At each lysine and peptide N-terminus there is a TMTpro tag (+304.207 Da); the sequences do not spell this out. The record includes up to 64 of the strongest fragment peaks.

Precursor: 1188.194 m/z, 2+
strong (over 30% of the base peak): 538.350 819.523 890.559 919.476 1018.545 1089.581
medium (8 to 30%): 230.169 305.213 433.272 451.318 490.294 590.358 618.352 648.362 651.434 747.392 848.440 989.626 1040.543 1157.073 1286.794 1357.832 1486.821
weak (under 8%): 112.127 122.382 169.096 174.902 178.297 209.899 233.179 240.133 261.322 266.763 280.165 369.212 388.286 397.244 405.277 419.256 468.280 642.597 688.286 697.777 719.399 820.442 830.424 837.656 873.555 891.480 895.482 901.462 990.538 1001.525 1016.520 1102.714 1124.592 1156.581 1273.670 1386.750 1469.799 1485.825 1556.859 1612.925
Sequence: QGQETAVAPSLVAPALSK (99%)
Modified residues: only the fixed ones
Formula: C93[13C]14H181N23[15N]4O32
Calculated mass: 2374.3717 Da
Share of listed intensity explained: 81%
Cleavages seen: 15 of 17
Precursor neutral mass: 2374.373 Da
Order not fixed by the main ion series: P9-S10, P14-A15
Peak assignments:
int. AP 169.10
int. APA 240.13
tag ion 305.21
int. APSL 369.21
int. PSLV 397.24
a1 405.28
b1 433.27
y1 451.32
int. PSLVA 468.28
b2 490.29
y2 538.35
a3 590.36
b3 618.35
y3 651.43
a4 719.40
b4 747.39
y5 819.52
a5 820.44
b5-H2O 830.42
b5 848.44
y6 890.56
a6 891.48
b6-H2O 901.46
b6 919.48
y7 989.63
b7-NH3 1001.53
b7 1018.55
b8 1089.58
y8 1102.71
b10 1273.67
y10 1286.79
y11 1357.83
b11 1386.75
b12 1485.83
b13 1556.86

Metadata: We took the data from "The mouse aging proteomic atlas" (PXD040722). The sample was prepared from Mus musculus. The enzyme used for digestion was trypsin. Note that the instrument was Orbitrap Fusion Lumos.